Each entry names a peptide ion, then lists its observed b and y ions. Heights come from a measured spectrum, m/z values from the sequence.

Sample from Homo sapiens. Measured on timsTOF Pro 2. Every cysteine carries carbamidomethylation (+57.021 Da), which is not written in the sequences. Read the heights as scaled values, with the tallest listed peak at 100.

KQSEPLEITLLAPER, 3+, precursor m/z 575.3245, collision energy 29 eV
mass=1139.6306;height=19 b10
mass=1041.5939;height=13 y9
mass=1026.5466;height=58 b9
mass=925.4989;height=31 b8
mass=912.5513;height=19 y8
mass=812.4149;height=72 b7
mass=799.4672;height=99 y7
mass=698.4196;height=89 y6
mass=683.3723;height=16 b6
mass=662.3796;height=23 b12^2
mass=626.8610;height=32 b11^2
mass=585.3355;height=100 y5
mass=570.2882;height=32 b5
mass=521.3006;height=15 y9^2
mass=513.7769;height=53 b9^2
mass=473.2354;height=22 b4
mass=472.2514;height=78 y4
mass=463.2531;height=23 b8^2
mass=406.7111;height=52 b7^2
mass=401.2143;height=58 y3
mass=400.2372;height=18 y7^2
mass=349.7134;height=22 y6^2
mass=344.1928;height=16 b3
mass=304.1616;height=8 y2

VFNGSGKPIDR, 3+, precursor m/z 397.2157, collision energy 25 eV
mass=943.4955;height=16 y9
mass=829.4526;height=21 y8
mass=772.4312;height=27 y7
mass=685.3992;height=26 y6
mass=628.3777;height=21 y5
mass=562.2620;height=19 b6
mass=545.7856;height=35 y10^2
mass=505.2405;height=31 b5
mass=500.2827;height=100 y4
mass=472.2514;height=44 y9^2
mass=450.7505;height=33 b9^2
mass=415.2299;height=39 y8^2
mass=386.7192;height=29 y7^2
mass=290.1459;height=23 y2
mass=247.1441;height=36 b2

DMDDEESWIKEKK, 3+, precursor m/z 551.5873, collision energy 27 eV
mass=1291.6528;height=3 y10
mass=1176.6259;height=1 y9
mass=1047.5834;height=5 y8
mass=918.5407;height=5 y7
mass=831.5087;height=3 y6
mass=769.3638;height=3 y12^2
mass=735.2138;height=4 b6
mass=703.8436;height=100 y11^2
mass=689.7770;height=8 b11^2
mass=646.3301;height=21 y10^2
mass=645.4294;height=1 y5
mass=588.8166;height=4 y9^2
mass=532.3453;height=2 y4
mass=524.2953;height=5 y8^2
mass=477.1286;height=3 b4
mass=459.7740;height=3 y7^2
mass=404.2504;height=3 y3
mass=362.1017;height=7 b3
mass=275.2078;height=3 y2
mass=247.0747;height=6 b2

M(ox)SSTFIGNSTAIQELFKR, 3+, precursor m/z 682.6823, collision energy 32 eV
mass=1476.8169;height=9 y13
mass=1363.7328;height=14 y12
mass=1306.7114;height=18 y11
mass=1192.6685;height=5 y10
mass=1113.4882;height=10 b11
mass=1105.6365;height=10 y9
mass=1004.5887;height=11 y8
mass=950.0021;height=30 y17^2
mass=941.4033;height=10 b9
mass=933.5516;height=15 y7
mass=906.4861;height=52 y16^2
mass=862.9702;height=25 y15^2
mass=854.3713;height=24 b8
mass=820.4676;height=27 y6
mass=812.4463;height=45 y14^2
mass=738.9121;height=54 y13^2
mass=692.4090;height=21 y5
mass=683.3069;height=36 b6
mass=682.3701;height=100 y12^2
mass=653.8593;height=30 y11^2
mass=596.8379;height=44 y10^2
mass=570.2228;height=26 b5
mass=563.3664;height=37 y4
mass=553.3218;height=31 y9^2
mass=467.2794;height=33 y7^2
mass=450.2823;height=21 y3
mass=423.1544;height=23 b4
mass=410.7374;height=44 y6^2
mass=346.7081;height=32 y5^2
mass=322.1067;height=25 b3
mass=235.0747;height=10 b2

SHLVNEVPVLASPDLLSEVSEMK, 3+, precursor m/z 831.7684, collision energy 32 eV
mass=1247.6188;height=45 y11
mass=1246.6790;height=26 b12
mass=1159.6470;height=54 b11
mass=1150.5660;height=14 y10
mass=1088.6099;height=37 b10
mass=1078.5614;height=100 y20^2
mass=1035.5391;height=11 y9
mass=975.5258;height=95 b9
mass=922.4550;height=40 y8
mass=857.9502;height=53 y16^2
mass=809.3710;height=59 y7
mass=786.4250;height=69 b15^2
mass=779.4046;height=95 b7
mass=759.8896;height=33 y14^2
mass=729.8830;height=67 b14^2
mass=680.3362;height=71 b6
mass=667.8290;height=97 y12^2
mass=624.3130;height=62 y11^2
mass=623.8431;height=53 b12^2
mass=580.3271;height=53 b11^2
mass=544.8086;height=62 b10^2
mass=488.2665;height=79 b9^2

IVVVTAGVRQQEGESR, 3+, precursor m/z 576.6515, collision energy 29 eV
mass=1088.5443;height=6 y9
mass=989.4759;height=3 y8
mass=833.3748;height=5 y7
mass=807.9315;height=18 y15^2
mass=758.3973;height=100 y14^2
mass=708.8632;height=36 y13^2
mass=669.3804;height=5 b13^2
mass=659.3289;height=51 y12^2
mass=640.4028;height=1 b7
mass=608.8051;height=22 y11^2
mass=577.2576;height=7 y5
mass=576.3484;height=7 b11^2
mass=573.2865;height=22 y10^2
mass=544.7758;height=5 y9^2
mass=512.3442;height=7 b5
mass=495.2416;height=11 y8^2
mass=448.2150;height=9 y4
mass=411.2966;height=6 b4
mass=312.2282;height=11 b3
mass=262.1510;height=3 y2
mass=213.1598;height=17 b2

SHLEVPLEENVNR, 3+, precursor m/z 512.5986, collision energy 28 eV
mass=1034.5153;height=17 b9
mass=970.4952;height=8 y8
mass=905.4727;height=22 b8
mass=873.4424;height=22 y7
mass=776.4301;height=9 b7
mass=760.3584;height=40 y6
mass=663.3461;height=29 b6
mass=631.3158;height=65 y5
mass=566.2933;height=70 b5
mass=502.2732;height=30 y4
mass=485.7513;height=25 y8^2
mass=467.2249;height=100 b4
mass=437.2249;height=18 y7^2
mass=388.2303;height=24 y3
mass=338.1823;height=18 b3
mass=332.1767;height=23 b6^2
mass=289.1619;height=9 y2
mass=225.0982;height=31 b2

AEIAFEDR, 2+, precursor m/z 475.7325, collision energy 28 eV
mass=879.4207;height=6 y7
mass=776.3461;height=7 b7
mass=750.3781;height=57 y6
mass=637.2940;height=100 y5
mass=566.2569;height=51 y4
mass=419.1885;height=23 y3
mass=385.2082;height=6 b4
mass=314.1711;height=9 b3
mass=290.1459;height=24 y2
mass=201.0870;height=12 b2

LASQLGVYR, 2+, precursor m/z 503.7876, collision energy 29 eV
mass=893.4839;height=26 y8
mass=822.4468;height=76 y7
mass=735.4148;height=42 y6
mass=607.3562;height=100 y5
mass=513.3031;height=24 b5
mass=494.2722;height=36 y4
mass=437.2507;height=16 y3
mass=400.2191;height=28 b4
mass=338.1823;height=19 y2
mass=272.1605;height=30 b3

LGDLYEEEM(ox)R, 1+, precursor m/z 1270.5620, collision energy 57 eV
mass=1100.4564;height=16 y8
mass=985.4295;height=89 y7
mass=949.4149;height=71 b8
mass=820.3723;height=18 b7
mass=580.2396;height=41 y4
mass=562.2872;height=77 b5
mass=451.1969;height=100 y3
mass=322.1544;height=90 y2

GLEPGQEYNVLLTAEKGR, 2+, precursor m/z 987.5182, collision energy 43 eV
mass=1100.6422;height=51 y10
mass=988.4371;height=85 b9
mass=986.5993;height=40 y9
mass=887.5309;height=59 y8
mass=874.3941;height=26 b8
mass=661.3628;height=100 y6
mass=582.2882;height=51 b6
mass=489.2780;height=75 y4
mass=360.2354;height=35 y3

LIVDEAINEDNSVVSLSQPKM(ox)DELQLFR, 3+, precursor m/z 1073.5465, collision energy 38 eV
mass=1511.7588;height=8 b14
mass=1447.1979;height=11 y25^2
mass=1389.6843;height=24 y24^2
mass=1325.1631;height=63 y23^2
mass=1292.6667;height=8 y10
mass=1289.6445;height=50 y22^2
mass=1233.1024;height=50 y21^2
mass=1176.0811;height=46 y20^2
mass=1112.5470;height=34 b10
mass=1111.5597;height=18 y19^2
mass=1076.5602;height=34 b20^2
mass=997.5201;height=18 b9
mass=868.4775;height=26 b8
mass=854.4404;height=46 y14^2
mass=754.4345;height=100 b7
mass=754.3823;height=34 y12^2
mass=676.4141;height=24 y5
mass=646.8370;height=62 y10^2
mass=641.3505;height=68 b6
mass=570.3134;height=32 b5
mass=326.2438;height=47 b3

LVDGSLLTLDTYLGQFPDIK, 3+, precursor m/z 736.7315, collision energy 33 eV
mass=1409.7311;height=70 y12
mass=1296.6471;height=11 y11
mass=1291.6780;height=11 b12
mass=1181.6201;height=48 y10
mass=1128.6146;height=29 b11
mass=1080.5724;height=33 y9
mass=1048.0515;height=47 y19^2
mass=1027.5670;height=62 b10
mass=917.5091;height=78 y8
mass=912.5400;height=79 b9
mass=804.4250;height=74 y7
mass=799.4560;height=100 b8
mass=747.4036;height=11 y6
mass=705.3692;height=74 y12^2
mass=698.4083;height=70 b7
mass=619.3450;height=51 y5
mass=585.3243;height=89 b6
mass=540.7899;height=84 y9^2
mass=472.2766;height=76 y4
mass=459.2582;height=56 y8^2
mass=375.2238;height=91 y3
mass=328.1867;height=36 b3

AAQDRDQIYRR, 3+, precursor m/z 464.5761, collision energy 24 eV
mass=785.3536;height=24 b7
mass=660.8420;height=39 y10^2
mass=657.2951;height=100 b6
mass=607.3674;height=39 y4
mass=494.2834;height=61 y3
mass=368.2166;height=89 y5^2